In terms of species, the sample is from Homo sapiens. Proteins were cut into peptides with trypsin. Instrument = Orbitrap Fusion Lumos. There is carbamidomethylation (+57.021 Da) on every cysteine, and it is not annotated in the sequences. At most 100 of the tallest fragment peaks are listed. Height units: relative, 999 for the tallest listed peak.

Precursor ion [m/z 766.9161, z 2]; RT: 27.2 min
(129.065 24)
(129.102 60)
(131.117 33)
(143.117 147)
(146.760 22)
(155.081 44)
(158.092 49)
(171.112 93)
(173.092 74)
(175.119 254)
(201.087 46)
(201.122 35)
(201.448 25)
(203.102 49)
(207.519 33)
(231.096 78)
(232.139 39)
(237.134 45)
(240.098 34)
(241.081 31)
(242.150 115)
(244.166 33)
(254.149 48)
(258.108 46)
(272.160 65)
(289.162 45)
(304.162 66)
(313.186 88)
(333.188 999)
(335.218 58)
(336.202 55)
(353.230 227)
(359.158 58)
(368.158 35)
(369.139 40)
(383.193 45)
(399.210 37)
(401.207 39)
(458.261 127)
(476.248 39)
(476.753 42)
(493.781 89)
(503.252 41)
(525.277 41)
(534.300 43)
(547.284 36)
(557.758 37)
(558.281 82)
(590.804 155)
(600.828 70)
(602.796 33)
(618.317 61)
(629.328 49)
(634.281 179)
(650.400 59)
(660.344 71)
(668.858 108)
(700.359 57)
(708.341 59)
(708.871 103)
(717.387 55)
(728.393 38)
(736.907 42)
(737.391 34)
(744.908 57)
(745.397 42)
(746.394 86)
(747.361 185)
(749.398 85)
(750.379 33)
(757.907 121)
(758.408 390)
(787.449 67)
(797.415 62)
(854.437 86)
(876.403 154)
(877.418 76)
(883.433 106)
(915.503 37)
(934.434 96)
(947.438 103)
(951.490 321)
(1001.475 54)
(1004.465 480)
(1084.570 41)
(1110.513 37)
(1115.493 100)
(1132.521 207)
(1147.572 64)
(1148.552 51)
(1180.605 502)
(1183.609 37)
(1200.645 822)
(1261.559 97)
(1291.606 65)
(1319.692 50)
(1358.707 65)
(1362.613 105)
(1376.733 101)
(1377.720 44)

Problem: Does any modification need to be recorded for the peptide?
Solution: No, nothing to report.

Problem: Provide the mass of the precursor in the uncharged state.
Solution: M = (m/z − 1.00728) × 2 = 1531.818 Da.

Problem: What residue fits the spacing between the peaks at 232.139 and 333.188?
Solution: The observed gap, 101.049, agrees with the residue mass of threonine (T), 101.048.

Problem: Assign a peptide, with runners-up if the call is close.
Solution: VPRPSLHQAVDTGR
Probability: 0.99
Runners-up: none found

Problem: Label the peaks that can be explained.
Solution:
175.119,y1
232.139,y2
333.188,y3
547.284,y5
618.317,y6
883.433,y8
1180.605,y11
590.804,y11²⁺
668.858,y12²⁺
717.387,y13²⁺
353.230,b3
650.400,b6
787.449,b7
915.503,b8
458.261,b8²⁺
493.781,b9²⁺
1200.645,b11
600.828,b11²⁺
1358.707,b13
158.092,y1-NH3
1319.692,y12-NH3
660.344,y12-NH3²⁺
708.871,y13-NH3²⁺
335.218,b3-H2O
336.202,b3-NH3
534.300,b10-H2O²⁺
1183.609,b11-NH3
757.907,parent-H2O²⁺
758.408,parent-NH3²⁺
201.122,SL internal
Apparently also in the isolation window: AVTEQGAELSNEER [z=2] - b2 171.112, b3 272.160, y2 304.162, y5 634.281, y6 747.361, y7 876.403, y8 947.438, y9 1004.465, y10 1132.521, y11 1261.559, y12 1362.613